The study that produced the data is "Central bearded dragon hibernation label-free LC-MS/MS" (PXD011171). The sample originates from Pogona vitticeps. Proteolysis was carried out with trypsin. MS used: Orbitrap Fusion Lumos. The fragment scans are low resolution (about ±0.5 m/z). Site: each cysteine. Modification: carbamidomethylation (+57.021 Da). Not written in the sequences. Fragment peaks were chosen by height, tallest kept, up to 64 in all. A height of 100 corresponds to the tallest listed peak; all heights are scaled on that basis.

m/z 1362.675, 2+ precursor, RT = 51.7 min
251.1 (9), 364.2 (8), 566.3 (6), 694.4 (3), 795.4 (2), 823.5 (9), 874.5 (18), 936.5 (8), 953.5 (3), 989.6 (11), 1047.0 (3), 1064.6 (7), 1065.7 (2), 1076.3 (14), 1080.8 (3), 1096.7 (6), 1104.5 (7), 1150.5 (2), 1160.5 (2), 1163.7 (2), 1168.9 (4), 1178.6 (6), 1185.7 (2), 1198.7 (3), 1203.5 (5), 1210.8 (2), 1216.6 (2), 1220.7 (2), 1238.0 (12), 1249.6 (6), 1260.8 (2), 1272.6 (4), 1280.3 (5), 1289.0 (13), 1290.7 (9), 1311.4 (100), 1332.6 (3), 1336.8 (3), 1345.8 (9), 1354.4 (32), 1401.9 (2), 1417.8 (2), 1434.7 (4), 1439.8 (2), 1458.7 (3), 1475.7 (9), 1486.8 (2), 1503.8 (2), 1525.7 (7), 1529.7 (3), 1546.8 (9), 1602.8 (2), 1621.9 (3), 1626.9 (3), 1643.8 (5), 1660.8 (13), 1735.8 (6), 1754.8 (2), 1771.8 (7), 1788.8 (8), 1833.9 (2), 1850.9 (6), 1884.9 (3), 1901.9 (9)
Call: IHISDQELQNANASVDDSRLEELK (confidence 99%)
Modified residues: none | Molecular formula: C113H186N34O44 | Calculated mass: 2723.3362 Da | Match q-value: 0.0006 | Protein match: E1 ubiquitin-activating enzyme (UBA1, A0A6J0U4P9) | Taxon: Pogona vitticeps
Interpreted peaks:
251.1	b2
364.2	b3
566.3	b5
694.4	b6
795.4	a7
823.5	b7
874.5	y7
936.5	b8
989.6	y8
1064.6	b9
1065.7	b9 isotope
1104.5	y9
1160.5	b10-H2O
1178.6	b10
1185.7	y10-H2O
1238.0	y22++
1249.6	b11
1272.6	y11-H2O
1290.7	y11
1345.8	b12-H2O
1417.8	b13-NH3
1434.7	b13
1458.7	y13-NH3
1475.7	y13
1503.8	b14-H2O
1529.7	y14-NH3
1546.8	y14
1602.8	b15-H2O
1643.8	y15-NH3
1660.8	y15
1735.8	b16
1771.8	y16-NH3
1788.8	y16
1833.9	b17-NH3
1850.9	b17
1884.9	y17-NH3
1901.9	y17